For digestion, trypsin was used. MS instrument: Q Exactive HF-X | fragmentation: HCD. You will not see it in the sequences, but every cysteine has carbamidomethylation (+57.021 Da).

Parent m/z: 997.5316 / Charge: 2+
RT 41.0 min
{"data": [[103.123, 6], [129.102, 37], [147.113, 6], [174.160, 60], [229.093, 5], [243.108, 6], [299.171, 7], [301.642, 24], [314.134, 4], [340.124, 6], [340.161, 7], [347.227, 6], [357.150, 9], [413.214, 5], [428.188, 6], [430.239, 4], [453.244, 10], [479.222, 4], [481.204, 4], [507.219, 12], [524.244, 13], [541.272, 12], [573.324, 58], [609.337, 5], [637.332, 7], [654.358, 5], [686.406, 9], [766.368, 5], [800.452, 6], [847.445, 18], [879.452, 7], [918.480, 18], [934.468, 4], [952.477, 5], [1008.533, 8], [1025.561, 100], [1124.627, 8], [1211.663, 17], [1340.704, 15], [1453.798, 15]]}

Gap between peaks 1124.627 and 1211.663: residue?
The residue mass of serine (S) is 87.032, which matches the gap of 87.036.

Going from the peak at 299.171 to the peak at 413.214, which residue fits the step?
The gap amounts to 114.043; the matching residue is asparagine (N) at residue mass 114.043.

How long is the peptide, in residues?
Peptide length = 18 residues.

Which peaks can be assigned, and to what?
147.113 = y1 +K, 347.227 = y3 +SL, 573.324 = y5 +PE, 686.406 = y6 +L, 800.452 = y7 +N, 1025.561 = y9 +PQ, 1124.627 = y10 +V, 1211.663 = y11 +S, 1340.704 = y12 +E, 1453.798 = y13 +L, 299.171 = b3 +LAN, 413.214 = b4 +N, 541.272 = b5 +Q, 654.358 = b6 +L, 129.102 = y1-H2O, 1008.533 = y9-NH3, 524.244 = b5-NH3, 637.332 = b6-NH3, 766.368 = b7-NH3, 952.477 = b9-NH3, 229.093 = internal NN, 243.108 = internal NQ, 314.134 = internal PES, 340.161 = internal PQN, 357.150 = internal NNQ, 428.188 = internal ANNQ, 453.244 = internal PQNL

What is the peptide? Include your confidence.
LANNQLESVPQNLPESLK, probability 99%

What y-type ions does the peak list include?
y1, y3, y5, y6, y7, y9, y10, y11, y12 and y13.